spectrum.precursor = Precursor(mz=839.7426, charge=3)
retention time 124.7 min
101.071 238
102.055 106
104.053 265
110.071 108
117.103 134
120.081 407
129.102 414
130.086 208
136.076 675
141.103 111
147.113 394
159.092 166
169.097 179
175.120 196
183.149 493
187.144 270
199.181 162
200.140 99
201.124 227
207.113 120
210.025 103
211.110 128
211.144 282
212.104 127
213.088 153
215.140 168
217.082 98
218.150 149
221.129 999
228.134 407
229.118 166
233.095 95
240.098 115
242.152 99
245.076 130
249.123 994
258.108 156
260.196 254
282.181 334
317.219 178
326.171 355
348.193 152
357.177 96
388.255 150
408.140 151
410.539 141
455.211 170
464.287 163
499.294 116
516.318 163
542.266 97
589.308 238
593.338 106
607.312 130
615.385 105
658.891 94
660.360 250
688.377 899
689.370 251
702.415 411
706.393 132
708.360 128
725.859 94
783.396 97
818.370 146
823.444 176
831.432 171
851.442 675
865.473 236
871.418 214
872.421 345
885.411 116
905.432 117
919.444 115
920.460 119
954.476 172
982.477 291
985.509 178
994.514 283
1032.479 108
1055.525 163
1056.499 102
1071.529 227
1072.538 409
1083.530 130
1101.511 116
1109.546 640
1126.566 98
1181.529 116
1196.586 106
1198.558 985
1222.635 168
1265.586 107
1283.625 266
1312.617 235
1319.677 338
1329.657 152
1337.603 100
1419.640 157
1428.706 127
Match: RGFEVVYMTDPIDEYSVQQLK (prob. 90%)
Modifications: none
Elemental formula: C113H173N27O36S
Error: -7.8 ppm
Explained intensity: 44%
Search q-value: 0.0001
Protein: Histidine kinase/HSP90-like ATPase domain-containing protein (DPMN_094843, A0A9D4L5F0)
Precursor neutral mass: 2516.206 Da
Residues the ladder does not order: R1-V5
Identified fragments: 101.071 [imm Q] | 102.055 [imm E] | 104.053 [imm M] | 120.081 [imm F] | 129.102 [y1-18] | 130.086 [y1-17] | 136.076 [imm Y] | 147.113 [y1] | 260.196 [y2] | 326.171 [internal-DPI] | 388.255 [y3] | 408.140 [internal-DEY] | 455.211 [internal-PIDE] | 499.294 [y4-17] | 516.318 [y4] | 542.266 [b9^2] | 589.308 [b5] | 615.385 [y5] | 688.377 [b6] | 702.415 [y6] | 818.370 [b14-17^2] | 823.444 [a7] | 851.442 [b7] | 865.473 [y7] | 982.477 [b8] | 994.514 [y8] | 1056.499 [b18-18^2] | 1083.530 [b9] | 1109.546 [y9] | 1181.529 [b10-17] | 1198.558 [b10] | 1222.635 [y10] | 1319.677 [y11]
Probable co-eluting peptide: TFVQESIYDEFVAK [z=2] - 218.150 [y2] | 249.123 [b2] | 317.219 [y3] | 348.193 [b3] | 464.287 [y4] | 708.360 [y6] | 871.418 [y7] | 1071.529 [y9]

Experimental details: The sample under study is from Dreissena rostriformis bugensis. Sample details: material: digestive gland. enzyme=trypsin. MS instrument: Q Exactive HF-X.